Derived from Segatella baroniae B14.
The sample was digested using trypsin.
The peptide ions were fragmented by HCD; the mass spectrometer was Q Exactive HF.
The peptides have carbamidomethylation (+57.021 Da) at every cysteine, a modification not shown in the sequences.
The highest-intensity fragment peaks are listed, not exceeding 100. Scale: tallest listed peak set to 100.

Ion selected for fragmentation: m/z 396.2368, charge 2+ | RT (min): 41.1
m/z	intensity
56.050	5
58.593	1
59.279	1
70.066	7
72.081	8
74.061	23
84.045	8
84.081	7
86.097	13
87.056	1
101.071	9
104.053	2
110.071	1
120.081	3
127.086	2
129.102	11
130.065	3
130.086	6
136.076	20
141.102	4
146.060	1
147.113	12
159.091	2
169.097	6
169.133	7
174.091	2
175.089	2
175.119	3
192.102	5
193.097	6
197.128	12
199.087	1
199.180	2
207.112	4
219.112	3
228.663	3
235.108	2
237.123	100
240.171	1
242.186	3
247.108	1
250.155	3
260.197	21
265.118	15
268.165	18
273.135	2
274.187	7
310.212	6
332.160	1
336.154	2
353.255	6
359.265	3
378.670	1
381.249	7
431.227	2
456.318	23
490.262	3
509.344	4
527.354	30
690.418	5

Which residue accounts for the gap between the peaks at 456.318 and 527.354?
Gap 71.036: alanine (A), residue mass 71.037.

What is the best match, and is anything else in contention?
TYAPVIK, 99%

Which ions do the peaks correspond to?
70.07 imm. P; 72.08 imm. V; 74.06 a1; 84.08 imm. K-NH3; 86.10 imm. L/I; 129.10 y1-H2O; 130.09 y1-NH3; 136.08 imm. Y; 141.10 internal AP-CO; 147.11 y1; 169.10 internal AP; 169.13 internal PV-CO; 197.13 internal PV; 207.11 internal YA-CO; 228.66 y4(2+); 235.11 internal YA; 237.12 a2; 242.19 y2-H2O; 247.11 b2-H2O; 260.20 y2; 265.12 b2; 268.17 internal APV; 310.21 internal PVI; 332.16 internal YAP; 336.15 b3; 359.27 y3; 381.25 internal APVI; 431.23 internal YAPV; 456.32 y4; 527.35 y5; 690.42 y6